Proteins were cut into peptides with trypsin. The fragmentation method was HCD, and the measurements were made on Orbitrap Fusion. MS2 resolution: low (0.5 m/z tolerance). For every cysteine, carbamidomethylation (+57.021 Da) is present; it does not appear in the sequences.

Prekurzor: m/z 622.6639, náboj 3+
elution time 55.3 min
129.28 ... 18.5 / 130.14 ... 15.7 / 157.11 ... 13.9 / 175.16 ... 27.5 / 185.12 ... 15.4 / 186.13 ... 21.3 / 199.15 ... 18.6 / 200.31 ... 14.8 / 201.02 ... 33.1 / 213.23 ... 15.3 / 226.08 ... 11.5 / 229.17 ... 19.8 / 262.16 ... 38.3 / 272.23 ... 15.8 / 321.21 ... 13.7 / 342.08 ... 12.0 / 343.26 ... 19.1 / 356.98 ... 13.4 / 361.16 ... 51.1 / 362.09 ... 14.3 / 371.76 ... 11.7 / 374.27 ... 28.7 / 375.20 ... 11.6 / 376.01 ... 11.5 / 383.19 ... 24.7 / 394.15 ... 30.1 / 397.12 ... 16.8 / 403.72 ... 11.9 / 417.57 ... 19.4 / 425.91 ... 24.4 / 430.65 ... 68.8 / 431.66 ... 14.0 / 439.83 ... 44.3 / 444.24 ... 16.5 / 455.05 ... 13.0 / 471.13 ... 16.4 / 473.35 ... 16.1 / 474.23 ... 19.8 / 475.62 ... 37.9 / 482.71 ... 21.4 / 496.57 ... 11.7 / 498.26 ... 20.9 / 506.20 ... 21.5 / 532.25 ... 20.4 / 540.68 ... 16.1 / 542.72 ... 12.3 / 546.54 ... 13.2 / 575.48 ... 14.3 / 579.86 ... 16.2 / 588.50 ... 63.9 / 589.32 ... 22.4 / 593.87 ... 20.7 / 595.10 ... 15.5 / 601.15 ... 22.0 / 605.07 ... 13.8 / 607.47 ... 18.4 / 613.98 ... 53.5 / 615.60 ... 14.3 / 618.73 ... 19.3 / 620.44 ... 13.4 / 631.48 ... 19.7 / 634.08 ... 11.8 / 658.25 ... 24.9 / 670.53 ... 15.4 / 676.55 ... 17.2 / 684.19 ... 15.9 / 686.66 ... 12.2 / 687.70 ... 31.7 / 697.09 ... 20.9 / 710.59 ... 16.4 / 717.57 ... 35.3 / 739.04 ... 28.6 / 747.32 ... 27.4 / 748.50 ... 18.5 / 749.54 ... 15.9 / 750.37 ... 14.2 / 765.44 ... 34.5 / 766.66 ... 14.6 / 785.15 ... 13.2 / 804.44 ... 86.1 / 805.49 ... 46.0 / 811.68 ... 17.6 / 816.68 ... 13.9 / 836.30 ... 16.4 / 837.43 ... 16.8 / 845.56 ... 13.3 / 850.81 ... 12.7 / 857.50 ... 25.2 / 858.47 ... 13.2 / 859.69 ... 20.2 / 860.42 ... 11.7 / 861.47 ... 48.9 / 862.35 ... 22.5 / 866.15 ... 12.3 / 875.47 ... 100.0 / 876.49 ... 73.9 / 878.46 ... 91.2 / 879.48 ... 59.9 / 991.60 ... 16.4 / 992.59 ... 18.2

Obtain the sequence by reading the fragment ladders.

Precursor: m/z 622.6639; charge: 3+; neutral mass: 1864.970 Da.

For the y series, read from the C-terminus and start from water plus a proton (19.018):
y1 175.16: +156.14 = R
y2 262.16: +87.00 = S
y3 361.16: +99.00 = V
y4 474.23: +113.07 = L/I
y5 588.50: +114.27 = N
y6 717.57: +129.07 = E
y7 804.44: +86.87 = S
y8 875.47: +71.03 = A
Gap between the last y ion and the whole peptide (MH+): 990.51 = a gap (residues unknown)

b ladder, starting at 1.007 for a proton, read from the N-terminus:
b ion 394.15: +393.14 = a gap (residues unknown)
b ion 765.44: +371.29 = a gap (residues unknown)
b ion 878.46: +113.02 = L/I
b ion 991.60: +113.14 = L/I

Combined: [gap 393.14][gap 371.29]LLASENLVSR. These steps give only the mass of each gap. L = Leu or Ile.

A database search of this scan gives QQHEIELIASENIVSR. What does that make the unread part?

QQH accounts for the 393.14 gap (calc. 393.176).
EIE accounts for the 371.29 gap (calc. 371.169).
Peptide mass: 1864.964 Da (calculated).

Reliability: confident, 99%
Explained peaks:
157.11 → y1-H2O
175.16 → y1
229.17 → a2
262.16 → y2
343.26 → y3-H2O
361.16 → y3
362.09 → y3 isotope
383.19 → b6++
394.15 → b3
439.83 → b7++
474.23 → y4
496.57 → b8++
506.20 → b4-NH3
575.48 → b10++
588.50 → y5
589.32 → y5 isotope
697.09 → b12++
717.57 → y6
747.32 → b6-H2O
765.44 → b6
804.44 → y7
861.47 → b7-NH3
862.35 → b7-NH3 isotope
875.47 → y8
878.46 → b7
879.48 → b7 isotope
991.60 → b8